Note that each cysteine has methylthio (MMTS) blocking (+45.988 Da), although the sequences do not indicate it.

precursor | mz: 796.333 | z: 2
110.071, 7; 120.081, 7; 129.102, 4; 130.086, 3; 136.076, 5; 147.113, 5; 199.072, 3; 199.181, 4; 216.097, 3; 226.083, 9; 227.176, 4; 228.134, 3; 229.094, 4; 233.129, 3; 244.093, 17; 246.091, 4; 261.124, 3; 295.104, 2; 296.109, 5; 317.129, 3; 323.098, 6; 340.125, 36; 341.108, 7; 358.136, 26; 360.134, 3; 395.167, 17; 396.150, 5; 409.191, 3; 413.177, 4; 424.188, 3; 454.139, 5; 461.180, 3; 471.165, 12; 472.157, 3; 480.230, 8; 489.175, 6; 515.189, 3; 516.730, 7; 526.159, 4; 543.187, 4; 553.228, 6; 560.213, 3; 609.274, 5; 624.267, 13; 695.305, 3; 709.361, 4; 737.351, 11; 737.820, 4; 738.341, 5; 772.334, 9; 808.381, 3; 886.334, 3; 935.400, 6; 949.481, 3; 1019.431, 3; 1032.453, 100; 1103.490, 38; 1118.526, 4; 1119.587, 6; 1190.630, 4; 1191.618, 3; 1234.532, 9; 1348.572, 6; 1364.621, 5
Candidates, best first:
- ENNMAPYYEALCK	99%
Monoisotopic mass: 1590.6517 Da
Bonds covered: 11 of 12
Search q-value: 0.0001
Protein: 26S proteasome non-ATPase regulatory subunit 6 (Psmd6, Q6PCT9)
Position in protein: 47-59
Species: Rattus norvegicus
Neutral mass: 1590.651 Da
Order taken from the database: E1-N2
Fragment assignments: 1032.453 y8, 1103.490 y9, 340.125 b3-H2O, 358.136 b3, 244.093 b2, 624.267 int(PYYEA), 471.165 b4-H2O, 737.351 int(PYYEAL), 772.334 y6, 1234.532 y10, 226.083 b2-H2O, 480.230 y4, 341.108 b3-NH3, 516.730 y8++, 553.228 int(PYYE), 489.175 b4, 935.400 y7, 1348.572 y11, 147.113 y1, 136.076 Y immonium, 609.274 y5, 296.109 y2, 246.091 int(NM), 543.187 b5-NH3, 129.102 y1-H2O, 229.094 int(NN), 560.213 b5, 261.124 int(PY), 409.191 y3, 424.188 int(PYY), 461.180 a4, 130.086 y1-NH3, 216.097 a2, 360.134 int(NNM), 233.129 int(PY-CO), 317.129 int(NMA)

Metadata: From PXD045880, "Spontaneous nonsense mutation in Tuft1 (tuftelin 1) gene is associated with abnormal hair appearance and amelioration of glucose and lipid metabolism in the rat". The sample material stems from Rattus norvegicus. Sample details: strain: BXH6 recombinant inbred; material: liver; genotype: Tuft1 nonsense mutant. The proteins were cleaved with trypsin. Instrument = Orbitrap Exploris 480; fragmentation = HCD.